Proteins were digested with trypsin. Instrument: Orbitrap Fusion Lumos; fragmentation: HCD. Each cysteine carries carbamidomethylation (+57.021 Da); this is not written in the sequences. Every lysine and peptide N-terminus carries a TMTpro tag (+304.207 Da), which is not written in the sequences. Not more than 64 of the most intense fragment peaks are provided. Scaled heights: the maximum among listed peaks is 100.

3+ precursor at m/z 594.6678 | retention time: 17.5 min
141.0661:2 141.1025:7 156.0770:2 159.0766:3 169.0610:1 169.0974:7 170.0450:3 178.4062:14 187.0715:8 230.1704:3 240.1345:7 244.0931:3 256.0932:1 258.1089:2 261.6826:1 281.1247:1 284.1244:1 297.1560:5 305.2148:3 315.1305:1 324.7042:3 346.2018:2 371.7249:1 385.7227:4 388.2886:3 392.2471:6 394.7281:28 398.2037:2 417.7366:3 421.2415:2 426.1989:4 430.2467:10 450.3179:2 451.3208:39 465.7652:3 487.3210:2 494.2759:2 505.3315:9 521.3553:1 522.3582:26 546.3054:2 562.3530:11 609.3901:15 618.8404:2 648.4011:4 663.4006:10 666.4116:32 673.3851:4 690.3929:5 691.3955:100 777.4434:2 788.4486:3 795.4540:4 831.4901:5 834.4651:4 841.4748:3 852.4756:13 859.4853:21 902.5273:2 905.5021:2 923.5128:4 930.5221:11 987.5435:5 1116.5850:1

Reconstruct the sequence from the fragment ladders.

The precursor has m/z 594.6678 and charge 3+, which gives a neutral mass of 1780.982 Da.

y series, C-terminal residue first, counted from water plus a proton (19.018):
y1 451.3208: +432.3030 = K(+304.21)
y2 522.3582: +71.0374 = A
y3 609.3901: +87.0319 = S
y4 666.4116: +57.0215 = G
y5 795.4540: +129.0424 = E
y6 852.4756: +57.0216 = G
y7 923.5128: +71.0372 = A
Delta mass, final y ion to intact peptide (MH+): 858.48 = residues left unassigned

b-ion ladder, read starting at the N-terminus, from a single proton (1.007):
b1 392.2471: +391.2398 = S with the terminal +304.21
b2 505.3315: +113.0844 = L/I
b3 562.3530: +57.0215 = G
b4 691.3955: +129.0425 = E
b5 788.4486: +97.0531 = P
b6 859.4853: +71.0367 = A
b7 930.5221: +71.0368 = A
b8 987.5435: +57.0214 = G
b9 1116.5850: +129.0415 = E

SLGEPAAGEGSAK is the matched peptide, and its calculated mass is 1780.982 Da. These steps cannot tell L from I.

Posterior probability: 99%
Peak labels:
141.0661	internal SA-H2O
141.1025	internal PA-CO
159.0766	internal SA
169.0610	internal GE-H2O
169.0974	internal PA
187.0715	internal GE
240.1345	internal PAA
244.0931	internal GEG
258.1089	internal AGE
261.6826	y2++
284.1244	internal GEP
297.1560	internal PAAG
305.2148	tag ion
315.1305	internal AGEG
324.7042	y4-H2O++
392.2471	b1+
417.7366	y6-H2O++
426.1989	internal PAAGE
451.3208	y1+
487.3210	b2-H2O+
505.3315	b2+
522.3582	y2+
546.3054	y9++
562.3530	b3+
609.3901	y3+
648.4011	y4-H2O+
663.4006	a4+
666.4116	y4+
673.3851	b4-H2O+
691.3955	b4+
777.4434	y5-H2O+
788.4486	b5+
795.4540	y5+
831.4901	a6+
834.4651	y6-H2O+
841.4748	b6-H2O+
852.4756	y6+
859.4853	b6+
902.5273	a7+
905.5021	y7-H2O+
923.5128	y7+
930.5221	b7+
987.5435	b8+
1116.5850	b9+